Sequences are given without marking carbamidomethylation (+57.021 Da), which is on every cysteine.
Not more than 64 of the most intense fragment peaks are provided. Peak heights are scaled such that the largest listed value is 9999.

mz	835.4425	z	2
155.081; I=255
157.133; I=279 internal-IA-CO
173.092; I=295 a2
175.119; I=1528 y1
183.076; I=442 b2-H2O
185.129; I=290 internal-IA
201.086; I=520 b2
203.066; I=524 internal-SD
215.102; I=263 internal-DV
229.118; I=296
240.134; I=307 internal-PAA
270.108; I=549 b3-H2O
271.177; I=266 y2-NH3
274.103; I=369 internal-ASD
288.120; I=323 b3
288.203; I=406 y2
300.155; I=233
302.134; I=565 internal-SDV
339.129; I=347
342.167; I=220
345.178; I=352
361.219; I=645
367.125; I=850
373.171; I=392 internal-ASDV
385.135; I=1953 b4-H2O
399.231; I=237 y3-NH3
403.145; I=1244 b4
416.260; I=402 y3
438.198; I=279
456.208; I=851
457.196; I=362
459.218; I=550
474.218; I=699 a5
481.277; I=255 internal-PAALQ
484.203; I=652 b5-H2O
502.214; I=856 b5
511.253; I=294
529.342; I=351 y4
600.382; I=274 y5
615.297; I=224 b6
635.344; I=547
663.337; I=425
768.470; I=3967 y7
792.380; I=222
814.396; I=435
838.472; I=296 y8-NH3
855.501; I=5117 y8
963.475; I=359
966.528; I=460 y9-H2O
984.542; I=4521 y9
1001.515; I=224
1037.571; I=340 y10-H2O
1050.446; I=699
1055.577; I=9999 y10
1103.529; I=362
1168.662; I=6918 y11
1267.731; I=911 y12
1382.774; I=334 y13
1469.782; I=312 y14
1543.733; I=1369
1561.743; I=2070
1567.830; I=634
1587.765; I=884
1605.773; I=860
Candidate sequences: {"EASDVIAESPAALQLR": "99%"}
Mods: none | Chemical formula: C71H120N20O26 | Calculated mass: 1668.8683 Da | Precursor mass error: +1.3 ppm | Intensity explained: 77% | Bonds covered: 13 of 15 | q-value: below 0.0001 | Source protein: Band 7 domain-containing protein (g.41049, A0A1B6GIR5) | Residues: 166-181 | Measured neutral mass: 1668.870 Da | Order not fixed by the main ion series: E1-A2, P10-A11

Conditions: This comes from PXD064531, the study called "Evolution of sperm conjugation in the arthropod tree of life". Sample conditions: organism: Cuerna striata; material: spermatostyles (pooled from several males); extract: SDS-PAGE gel slice, in-gel tryptic digest; fraction: gel slice 2. Protein digestion was performed with trypsin. Measurements were performed with Orbitrap Fusion Lumos as the instrument.